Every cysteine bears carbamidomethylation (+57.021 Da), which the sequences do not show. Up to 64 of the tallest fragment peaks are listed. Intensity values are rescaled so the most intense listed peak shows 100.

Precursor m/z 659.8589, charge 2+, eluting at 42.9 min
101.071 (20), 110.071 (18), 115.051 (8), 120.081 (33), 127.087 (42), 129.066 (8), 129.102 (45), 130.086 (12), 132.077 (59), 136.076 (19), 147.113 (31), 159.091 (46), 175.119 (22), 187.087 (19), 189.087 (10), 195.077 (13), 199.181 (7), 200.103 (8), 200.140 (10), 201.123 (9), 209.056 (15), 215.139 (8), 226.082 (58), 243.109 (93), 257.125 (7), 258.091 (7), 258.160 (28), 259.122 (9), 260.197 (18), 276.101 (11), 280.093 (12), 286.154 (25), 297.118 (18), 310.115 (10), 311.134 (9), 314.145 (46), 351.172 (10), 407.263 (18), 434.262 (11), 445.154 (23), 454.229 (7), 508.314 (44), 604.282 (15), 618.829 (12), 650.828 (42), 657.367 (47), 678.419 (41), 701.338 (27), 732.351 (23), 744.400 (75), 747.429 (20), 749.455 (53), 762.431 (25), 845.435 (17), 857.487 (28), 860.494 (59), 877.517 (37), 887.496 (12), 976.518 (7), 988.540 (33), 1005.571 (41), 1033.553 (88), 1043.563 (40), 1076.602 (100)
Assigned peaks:
- 147.113: y1
- 260.197: y2
- 407.263: y3
- 508.314: y4
- 678.419: y6
- 749.455: y7
- 877.517: y8
- 1005.571: y9
- 1076.602: y10
- 243.109: b2
- 314.145: b3
- 129.102: y1-H2O
- 130.086: y1-NH3
- 860.494: y8-NH3
- 988.540: y9-NH3
- 226.082: b2-NH3
- 297.118: b3-NH3
- 286.154: a3
- 129.066: internal AG
- 200.103: internal QA
- 215.139: internal IT
- 257.125: internal QQ
- 101.071: immonium Q
- 120.081: immonium F
Ranking: {"NQAQQAGITFLK": "very high"}
Molecular formula: C58H95N17O18
Theoretical neutral mass: 1317.7041 Da
Precursor mass error: -0.6 ppm
Explained intensity: 48%
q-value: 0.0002
Protein's organism: Sordaria macrospora
Residues whose order the peaks leave open: N1-Q2, G7-I8

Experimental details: In terms of species, the sample is from Sordaria macrospora. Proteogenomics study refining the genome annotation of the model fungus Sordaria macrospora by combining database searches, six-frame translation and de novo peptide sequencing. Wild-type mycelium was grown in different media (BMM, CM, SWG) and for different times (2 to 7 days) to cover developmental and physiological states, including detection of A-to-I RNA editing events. Sample details: strain: R19027 (wild type); genotype: wild type; genome: PRJNA391581; material: mycelium; time: 7 days; medium: BMM liquid medium; method: trypsin digestion, pH 8. Enzyme: trypsin.